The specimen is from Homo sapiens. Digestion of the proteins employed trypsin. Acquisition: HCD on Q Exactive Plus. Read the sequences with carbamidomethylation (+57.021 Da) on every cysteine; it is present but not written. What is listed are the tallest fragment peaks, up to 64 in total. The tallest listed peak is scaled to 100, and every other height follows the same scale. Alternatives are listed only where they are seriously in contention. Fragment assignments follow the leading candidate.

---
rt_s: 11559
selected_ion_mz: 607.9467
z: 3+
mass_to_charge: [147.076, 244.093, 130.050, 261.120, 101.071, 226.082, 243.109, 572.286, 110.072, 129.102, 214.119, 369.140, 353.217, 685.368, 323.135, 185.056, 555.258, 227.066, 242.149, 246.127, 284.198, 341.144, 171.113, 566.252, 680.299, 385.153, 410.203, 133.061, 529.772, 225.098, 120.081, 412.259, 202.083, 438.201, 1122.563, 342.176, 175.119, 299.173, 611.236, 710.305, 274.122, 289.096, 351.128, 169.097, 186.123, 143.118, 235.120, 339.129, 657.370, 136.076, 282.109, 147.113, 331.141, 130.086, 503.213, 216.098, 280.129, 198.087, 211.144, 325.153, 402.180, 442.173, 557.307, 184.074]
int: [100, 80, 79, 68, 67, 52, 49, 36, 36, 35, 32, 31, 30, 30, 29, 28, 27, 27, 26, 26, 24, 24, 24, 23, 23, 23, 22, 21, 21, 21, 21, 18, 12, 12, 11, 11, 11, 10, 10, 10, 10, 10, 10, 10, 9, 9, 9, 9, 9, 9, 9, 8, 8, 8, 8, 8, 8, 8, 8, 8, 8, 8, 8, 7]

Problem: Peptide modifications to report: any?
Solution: Yes, the peptide carries phosphorylation on S8.

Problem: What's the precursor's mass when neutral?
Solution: Evaluating 3 × (m/z − 1.00728) gives 1820.818 Da.

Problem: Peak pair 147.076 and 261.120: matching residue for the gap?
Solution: Measured gap 114.044 versus residue mass 114.043: a match to asparagine (N).

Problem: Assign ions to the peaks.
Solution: y1 at 147.08, y2 at 261.12, b2 at 171.11, b3 at 284.20, b4 at 412.26, b5 at 572.29, b6 at 685.37, y1-NH3 at 130.05, y2-H2O at 243.11, y2-NH3 at 244.09, y3-H2O at 342.18, b5-NH3 at 555.26, b11-H3PO4 at 1122.56, a2 at 143.12, GLQ internal at 299.17, LQC internal at 402.18, Imm-Q at 101.07

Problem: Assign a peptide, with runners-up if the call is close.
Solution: LGLQCLPS[Phospho]DGVQNVNQ
P(correct): 0.99
Runners-up: none in contention

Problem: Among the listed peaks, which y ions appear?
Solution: y1 and y2.